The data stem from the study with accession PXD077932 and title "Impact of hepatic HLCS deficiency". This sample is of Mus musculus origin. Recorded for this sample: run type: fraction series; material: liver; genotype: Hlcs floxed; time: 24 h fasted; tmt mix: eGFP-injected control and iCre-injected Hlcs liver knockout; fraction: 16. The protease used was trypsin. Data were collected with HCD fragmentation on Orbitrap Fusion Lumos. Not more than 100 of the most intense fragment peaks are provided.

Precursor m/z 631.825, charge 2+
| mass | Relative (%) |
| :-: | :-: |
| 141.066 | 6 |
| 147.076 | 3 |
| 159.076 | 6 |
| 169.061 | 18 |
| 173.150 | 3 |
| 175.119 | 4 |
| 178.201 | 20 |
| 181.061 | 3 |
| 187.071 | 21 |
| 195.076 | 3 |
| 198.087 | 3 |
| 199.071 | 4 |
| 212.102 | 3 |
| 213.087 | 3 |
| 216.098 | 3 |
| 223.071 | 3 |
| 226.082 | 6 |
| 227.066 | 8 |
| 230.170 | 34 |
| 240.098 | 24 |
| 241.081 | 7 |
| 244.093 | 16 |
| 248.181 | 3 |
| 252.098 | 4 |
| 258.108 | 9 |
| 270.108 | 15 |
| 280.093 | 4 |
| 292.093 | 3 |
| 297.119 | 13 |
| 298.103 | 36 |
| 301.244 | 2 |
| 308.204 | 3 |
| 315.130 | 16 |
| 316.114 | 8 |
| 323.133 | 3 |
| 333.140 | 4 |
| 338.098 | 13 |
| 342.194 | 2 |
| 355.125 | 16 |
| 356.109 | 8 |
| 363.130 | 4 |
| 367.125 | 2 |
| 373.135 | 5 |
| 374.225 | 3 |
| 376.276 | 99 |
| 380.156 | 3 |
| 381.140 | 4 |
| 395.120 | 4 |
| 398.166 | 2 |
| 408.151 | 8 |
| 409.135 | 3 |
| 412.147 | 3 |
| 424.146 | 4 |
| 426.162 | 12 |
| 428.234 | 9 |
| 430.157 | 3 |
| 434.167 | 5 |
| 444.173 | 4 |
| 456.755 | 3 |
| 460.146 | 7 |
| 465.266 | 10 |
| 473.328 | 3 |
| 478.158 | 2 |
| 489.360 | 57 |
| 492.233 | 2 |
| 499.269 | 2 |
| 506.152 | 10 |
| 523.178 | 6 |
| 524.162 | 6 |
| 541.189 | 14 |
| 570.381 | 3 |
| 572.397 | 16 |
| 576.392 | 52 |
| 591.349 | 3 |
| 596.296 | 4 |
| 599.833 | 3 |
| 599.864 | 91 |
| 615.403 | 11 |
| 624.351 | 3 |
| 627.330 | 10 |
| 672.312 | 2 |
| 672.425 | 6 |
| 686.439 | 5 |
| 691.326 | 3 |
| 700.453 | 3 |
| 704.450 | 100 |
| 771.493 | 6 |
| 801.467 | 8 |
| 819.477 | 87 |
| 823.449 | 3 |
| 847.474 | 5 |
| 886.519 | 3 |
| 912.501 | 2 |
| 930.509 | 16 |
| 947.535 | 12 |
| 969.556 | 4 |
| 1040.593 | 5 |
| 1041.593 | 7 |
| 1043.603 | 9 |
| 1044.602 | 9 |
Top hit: EGEQDAGSLK[TMT6plex]
Conf.: 0.99
PTMs: a TMT 6/10/11-plex tag on K10
Molecular formula: C49[13C]4H88N13[15N]O21
Theoretical neutral mass: 1261.6353 Da
Matched intensity: 62%
Backbone bonds with an ion: 7 of 9
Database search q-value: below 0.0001
Source protein: Zinc finger CCCH domain-containing protein 4 (Zc3h4, Q6ZPZ3)
Position in protein: 1280-1289
Organism: Mus musculus
Measured neutral mass: 1261.635 Da
Order not fixed by the main ion series: E1-G2, A6-G7
Fragment assignments: 159.076: a2 | 169.061: b2-H2O | 187.071: b2 | 198.087: internal-AGS-H2O | 216.098: internal-AGS | 230.170: tag ion | 240.098: internal-EQ-H2O | 244.093: internal-QD | 258.108: internal-EQ | 297.119: internal-GEQ-H2O | 298.103: b3-H2O | 315.130: internal-GEQ | 316.114: b3 | 355.125: internal-EQD-H2O | 373.135: internal-EQD | 376.276: y1 | 426.162: b4-H2O | 430.157: internal-GEQD | 444.173: b4 | 465.266: y7-H2O++ | 489.360: y2 | 541.189: b5-H2O | 576.392: y3 | 615.403: y4-H2O | 686.439: y5-H2O | 704.450: y5 | 801.467: y6-H2O | 819.477: y6 | 930.509: y7-NH3 | 947.535: y7